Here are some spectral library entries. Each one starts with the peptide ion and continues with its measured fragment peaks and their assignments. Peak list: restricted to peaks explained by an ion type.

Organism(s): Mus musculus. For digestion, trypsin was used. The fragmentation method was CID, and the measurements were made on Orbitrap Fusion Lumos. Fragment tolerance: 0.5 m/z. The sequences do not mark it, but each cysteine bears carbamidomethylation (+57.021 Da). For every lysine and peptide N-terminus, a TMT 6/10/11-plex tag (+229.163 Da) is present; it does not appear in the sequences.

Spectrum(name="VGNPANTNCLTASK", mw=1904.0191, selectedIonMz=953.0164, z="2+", mzs=np.array([329.3, 376.3, 386.4, 463.3, 472.3, 500.4, 501.3, 534.4, 635.4, 640.5, 668.4, 748.6, 782.5, 883.5, 908.6, 997.5, 1022.6, 1123.7, 1157.6, 1237.7, 1238.7, 1270.7, 1308.8, 1371.7, 1388.8, 1405.8, 1406.8, 1442.8, 1519.8, 1529.8, 1576.8, 1577.8]), intensities=np.array([9, 11, 9, 22, 15, 52, 7, 15, 21, 9, 15, 13, 22, 10, 21, 12, 24, 27, 12, 40, 8, 14, 9, 17, 9, 100, 23, 17, 9, 13, 32, 11]), ann=["b1", "y1", "b2", "y2", "a3", "b3", "b3+i", "y3", "y4", "a5", "b5", "y5", "b6", "b7", "y6", "b8", "y7", "y8", "b9", "y9", "y9+i", "b10", "y10", "b11", "y11-NH3", "y11", "y11+i", "b12", "y12", "b13", "y13", "y13+i"])
Posterior probability: 99%

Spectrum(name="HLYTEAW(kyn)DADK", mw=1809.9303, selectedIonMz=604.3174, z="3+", mzs=np.array([376.2, 377.2, 434.2, 437.3, 469.7, 473.0, 491.3, 492.2, 562.3, 563.2, 568.0, 625.4, 643.3, 660.9, 677.4, 678.4, 718.2, 744.3, 867.5, 873.4, 944.6]), intensities=np.array([62, 13, 11, 25, 13, 42, 55, 14, 57, 12, 100, 88, 18, 82, 64, 20, 47, 13, 17, 13, 11]), ann=["y1", "y1+i", "y5(2+)", "b5(2+)", "y6(2+)", "b6(2+)", "y2", "y2+i", "y3", "y3+i", "b7(2+)", "b8(2+)", "b3", "b9(2+)", "y4", "y4+i", "b10(2+)", "b4", "y5", "b5", "b6"])
Posterior probability: 90%